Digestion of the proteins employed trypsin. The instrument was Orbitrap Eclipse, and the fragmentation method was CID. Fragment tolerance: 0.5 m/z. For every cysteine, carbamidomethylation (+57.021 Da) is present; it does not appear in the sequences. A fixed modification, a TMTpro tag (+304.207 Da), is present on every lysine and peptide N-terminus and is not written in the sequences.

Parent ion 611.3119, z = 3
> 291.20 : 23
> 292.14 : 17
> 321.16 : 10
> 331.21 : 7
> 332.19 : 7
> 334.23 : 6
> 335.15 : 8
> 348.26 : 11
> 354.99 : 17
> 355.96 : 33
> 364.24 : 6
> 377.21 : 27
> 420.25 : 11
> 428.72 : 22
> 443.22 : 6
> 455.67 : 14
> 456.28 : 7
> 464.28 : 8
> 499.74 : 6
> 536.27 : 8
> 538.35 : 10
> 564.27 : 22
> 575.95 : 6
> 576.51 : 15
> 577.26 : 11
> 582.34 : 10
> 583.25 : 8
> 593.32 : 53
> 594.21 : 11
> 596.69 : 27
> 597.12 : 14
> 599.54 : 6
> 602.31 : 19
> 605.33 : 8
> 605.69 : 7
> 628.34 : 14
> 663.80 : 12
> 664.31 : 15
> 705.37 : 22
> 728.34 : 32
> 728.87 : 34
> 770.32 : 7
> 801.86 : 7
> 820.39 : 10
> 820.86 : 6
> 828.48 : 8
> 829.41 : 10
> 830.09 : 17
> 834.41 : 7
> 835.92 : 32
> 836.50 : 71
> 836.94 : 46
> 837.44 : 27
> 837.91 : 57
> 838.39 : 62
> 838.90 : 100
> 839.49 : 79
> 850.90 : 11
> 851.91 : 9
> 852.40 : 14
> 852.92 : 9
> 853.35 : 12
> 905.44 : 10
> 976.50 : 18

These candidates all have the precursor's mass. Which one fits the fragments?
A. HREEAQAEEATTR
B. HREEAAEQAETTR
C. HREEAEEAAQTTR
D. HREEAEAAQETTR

Answer: B

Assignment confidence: 99%
Fragment ions: 364.24 is b3++; 377.21 is y3; 428.72 is b4++; 464.28 is b5++ or y12+++; 499.74 is b6++; 564.27 is b7++; 577.26 is y5; 628.34 is b8++; 664.31 is b9++; 705.37 is y6; 728.34 is b10++; 828.48 is a4; 829.41 is b12++; 834.41 is y7; 838.39 is b4-H2O; 839.49 is b4-NH3; 905.44 is y8; 976.50 is y9